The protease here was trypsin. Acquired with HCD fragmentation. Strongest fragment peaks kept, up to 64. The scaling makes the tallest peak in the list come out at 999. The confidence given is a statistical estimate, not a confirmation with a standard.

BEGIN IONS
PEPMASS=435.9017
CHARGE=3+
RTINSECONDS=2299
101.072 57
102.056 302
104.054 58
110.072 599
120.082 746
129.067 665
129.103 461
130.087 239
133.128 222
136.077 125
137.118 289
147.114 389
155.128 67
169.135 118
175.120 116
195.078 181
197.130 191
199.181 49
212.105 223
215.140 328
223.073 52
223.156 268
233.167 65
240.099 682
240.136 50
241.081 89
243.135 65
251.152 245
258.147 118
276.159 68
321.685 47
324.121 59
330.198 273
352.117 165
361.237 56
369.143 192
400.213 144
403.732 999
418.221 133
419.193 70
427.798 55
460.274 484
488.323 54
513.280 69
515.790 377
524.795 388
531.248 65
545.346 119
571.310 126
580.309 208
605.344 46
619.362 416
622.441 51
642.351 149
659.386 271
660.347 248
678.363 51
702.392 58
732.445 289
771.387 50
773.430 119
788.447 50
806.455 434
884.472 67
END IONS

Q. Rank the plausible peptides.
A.
1. EQELFNRIEK [0.99]

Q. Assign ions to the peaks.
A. immonium Q = 101.072, a1 = 102.056, immonium F = 120.082, y1-H2O = 129.103, y1-NH3 = 130.087, y1 = 147.114, internal EL-CO = 215.140, b2-H2O = 240.099, b2-NH3 = 241.081, internal EL = 243.135, y2-H2O = 258.147, y2 = 276.159, y5-NH3^2 = 321.685, y5^2 = 330.198, b3-H2O = 369.143, y6^2 = 403.732, internal FNR = 418.221, y7^2 = 460.274, internal NRIE = 513.280, y8-H2O^2 = 515.790, y8^2 = 524.795, y4 = 545.346, y9-NH3^2 = 580.309, y5-NH3 = 642.351, y5 = 659.386, y6-H2O = 788.447, y6 = 806.455